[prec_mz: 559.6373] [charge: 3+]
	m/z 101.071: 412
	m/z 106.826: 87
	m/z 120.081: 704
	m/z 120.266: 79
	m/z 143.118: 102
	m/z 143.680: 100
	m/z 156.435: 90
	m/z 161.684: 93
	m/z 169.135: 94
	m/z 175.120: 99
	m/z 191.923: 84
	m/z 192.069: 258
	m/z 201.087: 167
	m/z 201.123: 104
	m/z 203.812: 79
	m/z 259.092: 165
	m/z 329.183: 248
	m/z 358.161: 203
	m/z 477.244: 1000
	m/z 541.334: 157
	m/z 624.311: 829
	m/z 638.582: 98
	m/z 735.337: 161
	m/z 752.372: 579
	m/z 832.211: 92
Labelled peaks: 175.12: y1 +R; 477.24: y5; 624.31: y6 +F; 752.37: y7 +Q; 201.12: b2 +LS; 329.18: b3 +Q; 541.33: b5 +LV; 735.34: y7-NH3; 201.09: int AE; 101.07: imm. Q; 120.08: imm. F
Candidates, best first:
- LSQLVAEAIQFGTSGR [high, 90%]
Modifications: none
Monoisotopic mass: 1675.8893 Da
Share of listed intensity explained: 73%
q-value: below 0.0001
Taxon: Bacillus subtilis
Observed mass: 1675.890 Da
Order not fixed by the main ion series: L1-S2, L4-V5, A6-I9, G12-G15

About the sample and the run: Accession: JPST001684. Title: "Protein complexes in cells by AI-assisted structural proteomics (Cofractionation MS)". The sample analysed here came from Bacillus subtilis subsp. subtilis str. 168. Digestion: trypsin. Note that the instrument was Q Exactive.